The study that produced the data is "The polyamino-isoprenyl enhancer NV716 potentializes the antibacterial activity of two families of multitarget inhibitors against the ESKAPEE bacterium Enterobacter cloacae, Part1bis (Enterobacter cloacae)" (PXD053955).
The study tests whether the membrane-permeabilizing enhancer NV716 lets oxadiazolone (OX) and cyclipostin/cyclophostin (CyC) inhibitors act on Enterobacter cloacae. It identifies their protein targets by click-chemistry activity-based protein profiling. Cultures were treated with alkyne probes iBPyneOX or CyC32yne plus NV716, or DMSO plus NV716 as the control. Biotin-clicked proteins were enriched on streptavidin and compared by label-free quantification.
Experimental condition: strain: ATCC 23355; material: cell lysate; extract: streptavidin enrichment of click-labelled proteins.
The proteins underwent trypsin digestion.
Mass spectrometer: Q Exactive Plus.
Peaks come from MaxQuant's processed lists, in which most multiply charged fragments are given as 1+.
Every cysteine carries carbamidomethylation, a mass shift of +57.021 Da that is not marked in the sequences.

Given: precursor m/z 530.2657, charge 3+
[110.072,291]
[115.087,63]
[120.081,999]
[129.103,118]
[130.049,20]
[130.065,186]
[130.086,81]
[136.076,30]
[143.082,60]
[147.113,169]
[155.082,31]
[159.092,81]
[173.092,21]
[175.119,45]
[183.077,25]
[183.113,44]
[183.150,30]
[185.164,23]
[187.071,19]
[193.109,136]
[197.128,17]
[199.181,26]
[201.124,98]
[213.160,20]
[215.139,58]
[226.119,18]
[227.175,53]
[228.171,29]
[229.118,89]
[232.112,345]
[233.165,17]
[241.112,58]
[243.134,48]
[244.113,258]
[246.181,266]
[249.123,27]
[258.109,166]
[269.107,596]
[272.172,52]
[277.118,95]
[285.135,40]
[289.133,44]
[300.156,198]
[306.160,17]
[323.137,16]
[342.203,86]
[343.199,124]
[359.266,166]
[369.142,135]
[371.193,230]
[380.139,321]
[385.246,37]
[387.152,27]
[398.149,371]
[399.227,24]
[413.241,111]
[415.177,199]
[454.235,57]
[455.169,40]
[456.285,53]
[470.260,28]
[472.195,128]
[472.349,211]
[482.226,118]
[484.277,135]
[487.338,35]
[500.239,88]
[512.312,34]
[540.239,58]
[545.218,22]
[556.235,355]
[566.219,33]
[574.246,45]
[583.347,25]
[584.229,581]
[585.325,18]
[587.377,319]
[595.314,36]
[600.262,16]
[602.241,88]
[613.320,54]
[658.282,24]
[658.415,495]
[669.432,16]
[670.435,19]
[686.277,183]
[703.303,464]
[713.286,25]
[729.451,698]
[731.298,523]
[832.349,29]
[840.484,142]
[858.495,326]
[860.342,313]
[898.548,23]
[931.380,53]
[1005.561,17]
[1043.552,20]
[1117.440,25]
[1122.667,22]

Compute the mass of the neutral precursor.
Neutral mass = 3 × (m/z − 1.00728) = 1587.775 Da.

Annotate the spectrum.
110.072: imm. H
115.087: int. AA-CO
120.081: imm. F
129.103: y1-H2O
130.086: y1-NH3
143.082: int. AA
147.113: y1
159.092: imm. W
185.164: int. IV-CO
187.071: int. AD
199.181: int. LI-CO
201.124: int. DL-CO
213.160: int. IV
227.175: int. LI
228.171: y2-H2O
229.118: int. DL
241.112: a2
246.181: y2
249.123: int. FE-CO
258.109: int. AAD
269.107: b2
277.118: int. FE
300.156: int. ADL
342.203: int. DLI
359.266: y3
371.193: int. AADL
380.139: b3-H2O
387.152: int. EAAD
398.149: b3
413.241: int. ADLI
472.349: y4
556.235: a4
566.219: b4-H2O
584.229: b4
587.377: y5
658.415: y6
703.303: a5
713.286: b5-H2O
729.451: y7
731.298: b5
832.349: a6
840.484: y8-H2O
858.495: y8
860.342: b6
931.380: b7
1005.561: y9
1117.440: b9

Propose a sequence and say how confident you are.
HMEWFEAADLIVK (prob. 0.99)

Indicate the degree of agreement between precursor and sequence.
The m/z calculates to 530.2658, so the error is -0.2 ppm.